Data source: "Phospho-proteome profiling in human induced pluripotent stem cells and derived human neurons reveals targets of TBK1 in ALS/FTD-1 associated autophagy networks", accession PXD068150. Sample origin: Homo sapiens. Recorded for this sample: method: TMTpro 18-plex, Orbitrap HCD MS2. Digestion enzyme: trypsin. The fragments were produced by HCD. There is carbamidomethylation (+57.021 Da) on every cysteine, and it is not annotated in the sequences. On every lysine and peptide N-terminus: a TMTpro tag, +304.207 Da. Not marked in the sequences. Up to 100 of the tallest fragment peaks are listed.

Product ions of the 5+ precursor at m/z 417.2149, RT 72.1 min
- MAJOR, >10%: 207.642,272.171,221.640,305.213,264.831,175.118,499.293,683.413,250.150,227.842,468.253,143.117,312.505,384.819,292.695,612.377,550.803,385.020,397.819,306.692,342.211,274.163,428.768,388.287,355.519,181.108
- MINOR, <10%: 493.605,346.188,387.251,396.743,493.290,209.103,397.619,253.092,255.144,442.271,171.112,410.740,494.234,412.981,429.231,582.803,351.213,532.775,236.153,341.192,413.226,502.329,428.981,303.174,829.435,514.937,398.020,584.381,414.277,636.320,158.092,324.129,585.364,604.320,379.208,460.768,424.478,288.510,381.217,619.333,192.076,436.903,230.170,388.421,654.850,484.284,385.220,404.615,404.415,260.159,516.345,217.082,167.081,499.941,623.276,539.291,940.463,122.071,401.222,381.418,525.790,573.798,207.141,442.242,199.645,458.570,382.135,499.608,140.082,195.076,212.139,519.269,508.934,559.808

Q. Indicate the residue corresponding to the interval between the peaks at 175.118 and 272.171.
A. Spacing 97.053 -> proline (P), residue mass 97.053.

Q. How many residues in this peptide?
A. Residues: 12.

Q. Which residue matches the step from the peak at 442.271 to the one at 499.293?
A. The match is glycine (G): gap 57.022, residue mass 57.021.

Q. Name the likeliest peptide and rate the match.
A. HGLAHDEM[Oxidation]KS[Phospho]PR (confidence 0.99)

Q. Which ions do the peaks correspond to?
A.
mz,ion
143.117,int GL-CO
158.092,y1-NH3
171.112,int GL
175.118,y1
181.108,int AH-CO
209.103,int AH
221.640,b1²⁺
250.150,b2²⁺
253.092,int HD
255.144,y2-NH3
272.171,y2
274.163,b5³⁺
305.213,cleaved tag
306.692,b3²⁺
312.505,b6³⁺
324.129,int AHD
341.192,y3-H3PO4
342.211,b4²⁺
355.519,b7³⁺
379.208,int GLAH
382.135,int HDE
387.251,y4-H3PO4²⁺
397.619,precursor-H3PO4⁵⁺
397.819,precursor-H3PO4⁵⁺+i
398.020,precursor-H3PO4⁵⁺+2i
404.415,precursor-CH4SO⁵⁺
404.615,precursor-CH4SO⁵⁺+i
410.740,b5²⁺
414.277,a1
442.271,b1
460.768,y5-H3PO4²⁺
468.253,b6²⁺
499.293,b2
532.775,b7²⁺
582.803,y7-H3PO4²⁺
584.381,a3
612.377,b3
623.276,y7-NH3²⁺
683.413,b4

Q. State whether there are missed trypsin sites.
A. The chain stayed uncut after K9, which makes 1.

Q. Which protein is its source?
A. Thyroid hormone receptor-associated protein 3 (THRAP3, Q9Y2W1), residues 689 to 700.

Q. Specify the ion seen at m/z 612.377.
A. m/z 612.377, ion b3, the first 3 residues (HGL), charge 1+.